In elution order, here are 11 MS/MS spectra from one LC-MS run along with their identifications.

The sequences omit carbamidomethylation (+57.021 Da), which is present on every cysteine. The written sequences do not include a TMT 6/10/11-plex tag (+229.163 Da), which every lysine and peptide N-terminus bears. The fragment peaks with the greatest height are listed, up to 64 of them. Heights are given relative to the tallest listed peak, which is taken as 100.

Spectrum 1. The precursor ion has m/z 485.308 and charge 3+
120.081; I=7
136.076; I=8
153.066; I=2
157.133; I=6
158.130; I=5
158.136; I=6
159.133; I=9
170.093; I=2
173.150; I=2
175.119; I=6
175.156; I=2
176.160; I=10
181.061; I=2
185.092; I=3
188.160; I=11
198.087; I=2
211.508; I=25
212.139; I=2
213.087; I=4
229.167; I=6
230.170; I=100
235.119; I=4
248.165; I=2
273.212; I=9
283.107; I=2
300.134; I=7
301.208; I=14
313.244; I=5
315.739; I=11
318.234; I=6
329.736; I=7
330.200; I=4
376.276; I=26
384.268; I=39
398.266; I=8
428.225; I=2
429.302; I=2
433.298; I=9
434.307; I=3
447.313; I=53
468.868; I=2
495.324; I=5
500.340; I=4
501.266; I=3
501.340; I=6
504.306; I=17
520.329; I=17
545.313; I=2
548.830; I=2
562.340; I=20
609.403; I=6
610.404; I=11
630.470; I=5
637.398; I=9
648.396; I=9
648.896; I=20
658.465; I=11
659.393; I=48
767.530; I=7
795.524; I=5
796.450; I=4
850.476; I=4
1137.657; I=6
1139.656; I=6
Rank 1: AKHPDAK (confidence 99%)
Modified residues: only the fixed ones
Formula: C57[13C]12H115N14[15N]3O16
Calculated monoisotopic mass: 1452.9021 Da
Share of listed intensity explained: 52%
Residues whose order the peaks leave open: none
Peak assignments: 376.28 y1; 447.31 y2; 562.34 y3; 659.39 y4; 330.20 y4^2; 796.45 y5; 301.21 b1; 658.47 b2; 329.74 b2^2; 795.52 b3; 398.27 b3^2; 504.31 b5^2; 429.30 y2-H2O; 545.31 y3-NH3; 273.21 a1; 630.47 a2; 767.53 a3; 230.17 tag ion

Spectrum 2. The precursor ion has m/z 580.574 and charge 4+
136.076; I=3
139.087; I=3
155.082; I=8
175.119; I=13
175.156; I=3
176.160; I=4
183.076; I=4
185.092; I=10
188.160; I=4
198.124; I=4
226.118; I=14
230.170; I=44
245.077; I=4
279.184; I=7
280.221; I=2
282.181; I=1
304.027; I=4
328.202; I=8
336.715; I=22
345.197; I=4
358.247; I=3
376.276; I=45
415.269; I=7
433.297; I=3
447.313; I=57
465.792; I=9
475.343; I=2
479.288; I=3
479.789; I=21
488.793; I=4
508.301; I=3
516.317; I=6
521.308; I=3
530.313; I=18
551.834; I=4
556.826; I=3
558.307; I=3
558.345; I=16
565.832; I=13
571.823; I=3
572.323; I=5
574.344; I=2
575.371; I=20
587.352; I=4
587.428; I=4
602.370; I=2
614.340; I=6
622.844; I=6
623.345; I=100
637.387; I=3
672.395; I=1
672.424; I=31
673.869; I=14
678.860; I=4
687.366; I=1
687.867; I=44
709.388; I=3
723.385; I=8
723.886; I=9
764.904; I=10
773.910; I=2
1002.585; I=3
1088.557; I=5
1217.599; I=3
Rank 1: KQNETADEATTPQAK (confidence 99%)
Modified residues: only the fixed ones
Formula: C90[13C]12H170N23[15N]3O34
Calculated monoisotopic mass: 2318.2686 Da
Share of listed intensity explained: 76%
Residues whose order the peaks leave open: none
Peak assignments: 376.28 y1; 447.31 y2; 575.37 y3; 672.42 y4; 336.72 y4^2; 587.43 b1; 358.25 b2^2; 415.27 b3^2; 479.79 b4^2; 530.31 b5^2; 565.83 b6^2; 623.35 b7^2; 687.87 b8^2; 723.39 b9^2; 773.91 b10^2; 558.35 y3-NH3; 328.20 y4-NH3^2; 521.31 b5-H2O^2; 556.83 b6-H2O^2; 614.34 b7-H2O^2; 678.86 b8-H2O^2; 764.90 b10-H2O^2; 198.12 internal PQ-CO; 226.12 internal PQ; 245.08 internal DE; 230.17 tag ion; 723.89 b9^2 13C

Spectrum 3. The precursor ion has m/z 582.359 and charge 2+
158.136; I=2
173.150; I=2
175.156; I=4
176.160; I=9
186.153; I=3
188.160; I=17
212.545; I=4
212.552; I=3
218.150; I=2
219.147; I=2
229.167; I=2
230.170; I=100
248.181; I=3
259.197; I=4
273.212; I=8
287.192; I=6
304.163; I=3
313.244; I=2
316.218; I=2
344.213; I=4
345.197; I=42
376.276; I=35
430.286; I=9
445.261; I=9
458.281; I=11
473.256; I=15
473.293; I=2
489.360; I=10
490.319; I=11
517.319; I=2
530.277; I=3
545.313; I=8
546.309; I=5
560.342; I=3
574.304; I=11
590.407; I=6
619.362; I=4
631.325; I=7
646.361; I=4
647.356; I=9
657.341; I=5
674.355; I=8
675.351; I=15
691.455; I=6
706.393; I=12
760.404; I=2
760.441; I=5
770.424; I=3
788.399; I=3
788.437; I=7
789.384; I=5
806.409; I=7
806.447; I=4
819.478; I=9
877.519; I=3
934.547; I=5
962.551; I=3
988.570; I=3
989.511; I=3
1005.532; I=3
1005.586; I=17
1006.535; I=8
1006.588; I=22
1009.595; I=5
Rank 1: GGETTLK (confidence 90%)
Modified residues: only the fixed ones
Formula: C45[13C]8H92N10[15N]2O16
Calculated monoisotopic mass: 1162.6963 Da
Share of listed intensity explained: 47%
Residues whose order the peaks leave open: none
Peak assignments: 376.28 y1; 489.36 y2; 590.41 y3; 691.46 y4; 877.52 y6; 287.19 b1; 344.21 b2; 473.26 b3; 574.30 b4; 675.35 b5; 788.44 b6; 657.34 b5-H2O; 770.42 b6-H2O; 259.20 a1; 316.22 a2; 445.26 a3; 546.31 a4; 647.36 a5; 760.44 a6; 230.17 tag ion

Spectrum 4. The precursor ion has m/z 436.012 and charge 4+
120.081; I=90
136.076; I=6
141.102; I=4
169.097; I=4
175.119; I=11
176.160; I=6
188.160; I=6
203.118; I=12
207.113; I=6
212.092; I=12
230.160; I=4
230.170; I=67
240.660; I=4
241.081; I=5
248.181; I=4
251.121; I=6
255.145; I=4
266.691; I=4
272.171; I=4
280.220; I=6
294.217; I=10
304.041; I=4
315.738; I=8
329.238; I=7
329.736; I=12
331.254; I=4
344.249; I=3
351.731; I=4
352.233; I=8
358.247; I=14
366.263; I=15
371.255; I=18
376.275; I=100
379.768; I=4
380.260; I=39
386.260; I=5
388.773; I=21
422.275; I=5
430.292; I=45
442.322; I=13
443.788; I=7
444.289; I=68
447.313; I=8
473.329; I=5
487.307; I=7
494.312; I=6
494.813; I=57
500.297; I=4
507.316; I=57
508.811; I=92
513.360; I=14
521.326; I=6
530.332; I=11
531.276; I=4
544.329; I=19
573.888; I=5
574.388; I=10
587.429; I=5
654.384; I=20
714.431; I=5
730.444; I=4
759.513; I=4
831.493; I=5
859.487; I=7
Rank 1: KATQEAFMK (confidence 99%)
Modified residues: only the fixed ones
Formula: C70[13C]12H136N15[15N]3O20S
Calculated monoisotopic mass: 1740.0213 Da
Share of listed intensity explained: 59%
Residues whose order the peaks leave open: none
Peak assignments: 376.28 y1; 507.32 y2; 654.38 y3; 587.43 b1; 294.22 b1^2; 329.74 b2^2; 759.51 b3; 380.26 b3^2; 444.29 b4^2; 508.81 b5^2; 544.33 b6^2; 371.26 b3-H2O^2; 500.30 b5-NH3^2; 120.08 imm(F); 230.17 tag ion

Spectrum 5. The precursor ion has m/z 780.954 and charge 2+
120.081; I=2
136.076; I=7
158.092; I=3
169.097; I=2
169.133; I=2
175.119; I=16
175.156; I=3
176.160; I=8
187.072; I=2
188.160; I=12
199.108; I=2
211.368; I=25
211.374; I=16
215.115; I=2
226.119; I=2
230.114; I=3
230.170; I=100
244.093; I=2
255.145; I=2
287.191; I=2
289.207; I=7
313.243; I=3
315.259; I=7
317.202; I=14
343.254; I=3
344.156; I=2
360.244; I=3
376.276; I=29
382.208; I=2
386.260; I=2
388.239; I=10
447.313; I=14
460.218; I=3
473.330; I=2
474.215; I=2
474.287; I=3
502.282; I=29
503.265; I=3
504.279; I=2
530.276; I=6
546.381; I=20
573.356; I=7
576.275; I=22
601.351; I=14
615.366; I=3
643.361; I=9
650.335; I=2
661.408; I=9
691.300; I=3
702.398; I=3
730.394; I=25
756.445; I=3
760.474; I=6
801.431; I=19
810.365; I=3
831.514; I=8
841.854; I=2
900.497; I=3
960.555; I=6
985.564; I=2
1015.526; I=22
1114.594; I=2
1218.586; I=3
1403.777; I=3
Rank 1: SANVEAVDVAK (confidence 99%)
Modified residues: only the fixed ones
Formula: C62[13C]8H119N15[15N]2O22
Calculated monoisotopic mass: 1559.8925 Da
Share of listed intensity explained: 63%
Residues whose order the peaks leave open: none
Peak assignments: 376.28 y1; 447.31 y2; 546.38 y3; 661.41 y4; 760.47 y5; 831.51 y6; 960.56 y7; 317.20 b1; 388.24 b2; 502.28 b3; 601.35 b4; 730.39 b5; 801.43 b6; 900.50 b7; 1015.53 b8; 1114.59 b9; 289.21 a1; 360.24 a2; 474.29 a3; 573.36 a4; 702.40 a5; 230.17 tag ion

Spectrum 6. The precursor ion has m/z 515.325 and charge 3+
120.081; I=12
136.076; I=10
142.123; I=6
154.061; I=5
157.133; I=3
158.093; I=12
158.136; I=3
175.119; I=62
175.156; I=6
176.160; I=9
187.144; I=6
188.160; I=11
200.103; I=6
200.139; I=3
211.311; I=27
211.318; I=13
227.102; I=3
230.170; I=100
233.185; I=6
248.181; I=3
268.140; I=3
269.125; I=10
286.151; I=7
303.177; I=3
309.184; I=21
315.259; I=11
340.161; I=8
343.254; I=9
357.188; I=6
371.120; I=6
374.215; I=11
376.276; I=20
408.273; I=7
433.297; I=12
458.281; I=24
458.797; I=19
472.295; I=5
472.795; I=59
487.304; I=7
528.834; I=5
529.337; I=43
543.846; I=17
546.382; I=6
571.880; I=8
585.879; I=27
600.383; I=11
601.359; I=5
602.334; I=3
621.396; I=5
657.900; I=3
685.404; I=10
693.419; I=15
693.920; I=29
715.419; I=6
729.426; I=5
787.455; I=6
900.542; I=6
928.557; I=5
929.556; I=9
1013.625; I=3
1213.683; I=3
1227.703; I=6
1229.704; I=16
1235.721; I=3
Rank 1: LDKELLAQR (confidence 99%)
Modified residues: only the fixed ones
Formula: C63[13C]8H124N16[15N]2O19
Calculated monoisotopic mass: 1542.9499 Da
Share of listed intensity explained: 55%
Residues whose order the peaks leave open: none
Peak assignments: 175.12 y1; 303.18 y2; 374.22 y3; 600.38 y5; 729.43 y6; 543.85 y7^2; 601.36 y8^2; 343.25 b1; 458.28 b2; 408.27 b3^2; 472.80 b4^2; 529.34 b5^2; 585.88 b6^2; 621.40 b7^2; 158.09 y1-NH3; 286.15 y2-NH3; 357.19 y3-NH3; 315.26 a1; 200.10 internal AQ; 487.30 internal KE; 602.33 internal DKE; 715.42 internal DKEL; 230.17 tag ion

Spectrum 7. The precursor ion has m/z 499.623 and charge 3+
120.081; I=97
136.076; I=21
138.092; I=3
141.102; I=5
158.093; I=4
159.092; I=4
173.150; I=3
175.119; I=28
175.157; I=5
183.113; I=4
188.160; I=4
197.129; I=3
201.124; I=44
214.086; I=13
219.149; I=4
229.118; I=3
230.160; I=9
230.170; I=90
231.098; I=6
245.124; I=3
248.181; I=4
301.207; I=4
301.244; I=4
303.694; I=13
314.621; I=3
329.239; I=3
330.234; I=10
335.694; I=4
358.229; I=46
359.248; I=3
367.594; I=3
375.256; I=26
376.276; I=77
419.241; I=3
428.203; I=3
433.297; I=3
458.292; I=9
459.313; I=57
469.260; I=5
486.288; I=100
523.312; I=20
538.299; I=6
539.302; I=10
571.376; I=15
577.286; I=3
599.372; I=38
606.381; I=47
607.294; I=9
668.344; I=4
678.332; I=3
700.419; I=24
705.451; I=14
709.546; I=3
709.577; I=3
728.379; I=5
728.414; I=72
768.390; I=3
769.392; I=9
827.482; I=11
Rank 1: QQLEVFM[+15.9949]K (confidence 99%)
Modified residues: oxidation on M7
Formula: C62[13C]8H115N13[15N]2O18S
Calculated monoisotopic mass: 1495.8474 Da
Share of listed intensity explained: 77%
Residues whose order the peaks leave open: none
Peak assignments: 376.28 y1; 523.31 y2; 335.69 y3^2; 358.23 b1; 486.29 b2; 599.37 b3; 728.41 b4; 827.48 b5; 359.25 y1-NH3; 459.31 y2-CH4SO; 606.38 y3-CH4SO; 303.69 y3-CH4SO^2; 705.45 y4-CH4SO; 469.26 b2-NH3; 330.23 a1; 458.29 a2; 571.38 a3; 700.42 a4; 201.12 internal EV-CO; 229.12 internal EV; 120.08 imm(F); 230.17 tag ion

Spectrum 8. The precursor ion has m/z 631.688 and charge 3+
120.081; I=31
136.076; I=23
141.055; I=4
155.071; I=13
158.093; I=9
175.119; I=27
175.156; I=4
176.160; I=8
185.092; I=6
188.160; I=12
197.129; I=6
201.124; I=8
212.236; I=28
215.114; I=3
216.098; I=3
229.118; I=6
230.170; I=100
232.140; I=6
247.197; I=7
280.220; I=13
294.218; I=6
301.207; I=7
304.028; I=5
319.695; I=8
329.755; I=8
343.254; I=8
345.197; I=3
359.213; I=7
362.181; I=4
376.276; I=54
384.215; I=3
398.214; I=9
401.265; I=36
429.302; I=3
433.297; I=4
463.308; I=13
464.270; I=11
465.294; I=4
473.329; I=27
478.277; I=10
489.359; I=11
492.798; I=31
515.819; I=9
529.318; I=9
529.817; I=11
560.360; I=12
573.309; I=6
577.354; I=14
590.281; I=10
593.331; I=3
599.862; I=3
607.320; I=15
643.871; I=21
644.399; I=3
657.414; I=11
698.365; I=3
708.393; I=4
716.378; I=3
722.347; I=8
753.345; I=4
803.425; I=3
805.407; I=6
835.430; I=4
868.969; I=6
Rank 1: KVDQELDEVFGR (confidence 99%)
Modified residues: only the fixed ones
Formula: C78[13C]8H139N19[15N]2O26
Calculated monoisotopic mass: 1892.0409 Da
Share of listed intensity explained: 41%
Residues whose order the peaks leave open: V2-D3, V9-F10
Peak assignments: 175.12 y1; 232.14 y2; 478.28 y4; 607.32 y5; 722.35 y6; 835.43 y7; 294.22 b1^2; 401.27 b3^2; 465.29 b4^2; 529.82 b5^2; 643.87 b7^2; 708.39 b8^2; 158.09 y1-NH3; 215.11 y2-NH3; 362.18 y3-NH3; 577.35 b6-H2O^2; 120.08 imm(F); 230.17 tag ion

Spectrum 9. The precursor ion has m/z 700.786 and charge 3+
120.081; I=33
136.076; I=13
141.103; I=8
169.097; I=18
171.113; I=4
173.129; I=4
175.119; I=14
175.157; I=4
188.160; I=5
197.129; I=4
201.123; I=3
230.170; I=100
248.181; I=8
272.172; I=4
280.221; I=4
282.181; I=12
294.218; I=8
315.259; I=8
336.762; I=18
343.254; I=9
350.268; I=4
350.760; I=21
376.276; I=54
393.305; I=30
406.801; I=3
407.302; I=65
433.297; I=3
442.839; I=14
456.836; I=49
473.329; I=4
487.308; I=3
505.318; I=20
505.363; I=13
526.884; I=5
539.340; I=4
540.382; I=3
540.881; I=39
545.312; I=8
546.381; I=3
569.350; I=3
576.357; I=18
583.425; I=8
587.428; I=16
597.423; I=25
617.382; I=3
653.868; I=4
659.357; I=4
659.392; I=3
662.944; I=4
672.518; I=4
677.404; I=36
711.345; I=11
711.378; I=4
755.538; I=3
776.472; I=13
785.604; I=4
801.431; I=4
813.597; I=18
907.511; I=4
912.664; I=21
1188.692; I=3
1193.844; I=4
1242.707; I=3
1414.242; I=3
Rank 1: KILVPALMVTAEK (confidence 99%)
Modified residues: only the fixed ones
Formula: C89[13C]12H177N18[15N]3O23S
Calculated monoisotopic mass: 2099.3361 Da
Share of listed intensity explained: 70%
Residues whose order the peaks leave open: none
Peak assignments: 376.28 y1; 505.32 y2; 576.36 y3; 677.40 y4; 776.47 y5; 907.51 y6; 1188.69 y9; 587.43 b1; 294.22 b1^2; 350.76 b2^2; 813.60 b3; 407.30 b3^2; 912.66 b4; 456.84 b4^2; 505.36 b5^2; 540.88 b6^2; 1193.84 b7; 597.42 b7^2; 662.94 b8^2; 487.31 y2-H2O; 659.39 y4-H2O; 672.52 a2; 785.60 a3; 141.10 internal PA-CO; 169.10 internal PA; 173.13 internal VT-CO; 197.13 internal VP; 201.12 internal VT; 282.18 internal PAL; 230.17 tag ion

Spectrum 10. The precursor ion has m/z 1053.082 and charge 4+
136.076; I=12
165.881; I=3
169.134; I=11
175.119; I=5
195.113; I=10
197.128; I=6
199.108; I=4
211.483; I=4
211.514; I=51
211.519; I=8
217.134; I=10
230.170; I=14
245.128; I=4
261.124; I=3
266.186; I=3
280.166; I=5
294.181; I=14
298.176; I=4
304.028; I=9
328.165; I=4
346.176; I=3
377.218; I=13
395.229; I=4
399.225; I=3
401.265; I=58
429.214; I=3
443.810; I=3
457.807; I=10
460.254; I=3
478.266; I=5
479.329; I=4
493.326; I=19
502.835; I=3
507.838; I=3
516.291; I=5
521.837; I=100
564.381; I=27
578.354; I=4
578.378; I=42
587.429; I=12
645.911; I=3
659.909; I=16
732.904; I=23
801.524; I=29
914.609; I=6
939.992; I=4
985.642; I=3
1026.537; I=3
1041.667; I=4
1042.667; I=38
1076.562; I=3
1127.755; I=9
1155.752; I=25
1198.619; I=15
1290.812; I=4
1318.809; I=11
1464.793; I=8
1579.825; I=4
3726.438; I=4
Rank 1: KVDIAGIYPPVTTPFTATAEVDYGKLEENLNR (confidence 90%)
Modified residues: only the fixed ones
Formula: C183[13C]12H309N42[15N]3O57
Calculated monoisotopic mass: 4208.2978 Da
Share of listed intensity explained: 78%
Residues whose order the peaks leave open: V2-D3, P9-T13, P14-F15, T16-T18, A19-V21, Y23-E28, N29-N31
Peak assignments: 175.12 y1; 516.29 y4; 1464.79 y10; 732.90 y10^2; 1579.83 y11; 939.99 y14^2; 1076.56 y17^2; 1198.62 y19^2; 587.43 b1; 801.52 b3; 401.27 b3^2; 914.61 b4; 457.81 b4^2; 985.64 b5; 493.33 b5^2; 1042.67 b6; 521.84 b6^2; 1155.75 b7; 578.38 b7^2; 1318.81 b8; 659.91 b8^2; 1127.76 a7; 1290.81 a8; 169.13 internal PV-CO; 195.11 internal PP; 197.13 internal PV; 199.11 internal TP; 217.13 internal PF-CO; 245.13 internal PF; 261.12 internal YP; 280.17 internal PVT-H2O; 294.18 internal PPV; 298.18 internal PVT; 328.17 internal TPF-H2O; 346.18 internal TPF; 395.23 internal PPVT; 399.23 internal VDIA; 578.35 internal YGK; 136.08 imm(Y); 230.17 tag ion

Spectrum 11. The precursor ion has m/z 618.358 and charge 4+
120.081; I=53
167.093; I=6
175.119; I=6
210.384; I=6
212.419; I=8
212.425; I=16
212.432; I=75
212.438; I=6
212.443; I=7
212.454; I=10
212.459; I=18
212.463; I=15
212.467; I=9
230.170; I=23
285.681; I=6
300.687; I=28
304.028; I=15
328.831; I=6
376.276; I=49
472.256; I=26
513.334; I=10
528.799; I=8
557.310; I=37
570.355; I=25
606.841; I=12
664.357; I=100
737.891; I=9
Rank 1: RVDVEDLGVDFLTIVGHK (confidence 99%)
Modified residues: only the fixed ones
Formula: C106[13C]8H186N26[15N]2O32
Calculated monoisotopic mass: 2469.3997 Da
Share of listed intensity explained: 65%
Residues whose order the peaks leave open: R1-D3, V4-D6, L12-V15
Peak assignments: 376.28 y1; 513.33 y2; 570.36 y3; 285.68 y3^2; 300.69 b3^2; 472.26 b6^2; 528.80 b7^2; 557.31 b8^2; 606.84 b9^2; 664.36 b10^2; 737.89 b11^2; 120.08 imm(F); 230.17 tag ion

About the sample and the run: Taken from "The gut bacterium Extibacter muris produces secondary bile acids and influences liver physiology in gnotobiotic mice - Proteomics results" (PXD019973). Sample from Mus musculus. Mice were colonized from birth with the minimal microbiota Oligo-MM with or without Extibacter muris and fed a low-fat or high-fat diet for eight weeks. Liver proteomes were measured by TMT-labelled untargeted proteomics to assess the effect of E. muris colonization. Conditions of this sample: material: liver. The digest was prepared with trypsin. The peptides were measured on Q Exactive HF.